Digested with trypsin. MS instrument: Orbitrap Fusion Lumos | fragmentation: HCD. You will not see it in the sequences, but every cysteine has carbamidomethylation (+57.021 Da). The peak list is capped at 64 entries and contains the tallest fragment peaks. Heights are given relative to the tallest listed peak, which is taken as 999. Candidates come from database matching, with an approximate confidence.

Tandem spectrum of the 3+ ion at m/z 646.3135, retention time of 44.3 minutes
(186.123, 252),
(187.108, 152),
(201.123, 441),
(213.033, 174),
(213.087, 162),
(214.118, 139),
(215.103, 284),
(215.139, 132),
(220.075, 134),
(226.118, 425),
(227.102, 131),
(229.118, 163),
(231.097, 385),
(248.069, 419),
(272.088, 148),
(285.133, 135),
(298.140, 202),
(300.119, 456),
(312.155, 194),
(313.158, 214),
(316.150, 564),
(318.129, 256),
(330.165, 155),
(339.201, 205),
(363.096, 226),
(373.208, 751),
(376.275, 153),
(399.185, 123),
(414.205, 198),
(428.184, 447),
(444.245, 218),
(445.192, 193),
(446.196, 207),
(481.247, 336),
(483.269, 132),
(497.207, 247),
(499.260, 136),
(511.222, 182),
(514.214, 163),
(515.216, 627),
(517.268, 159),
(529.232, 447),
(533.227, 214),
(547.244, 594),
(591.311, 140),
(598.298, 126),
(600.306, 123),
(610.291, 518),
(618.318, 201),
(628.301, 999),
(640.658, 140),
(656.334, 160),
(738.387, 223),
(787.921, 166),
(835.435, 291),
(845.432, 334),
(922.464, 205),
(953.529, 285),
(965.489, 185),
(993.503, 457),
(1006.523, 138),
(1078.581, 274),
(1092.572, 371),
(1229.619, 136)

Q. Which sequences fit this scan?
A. SCDVVFHVASPFFAPEK (prob. 99%)

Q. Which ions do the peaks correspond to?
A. 187.108 y3++; 220.075 a2; 248.069 b2; 298.140 internal APE; 363.096 b3; 373.208 y3; 444.245 y4; 483.269 internal VVFH; 591.311 y5; 738.387 y6; 787.921 y14++; 835.435 y7; 845.432 y15++; 922.464 y8; 993.503 y9; 1092.572 y10; 1229.619 y11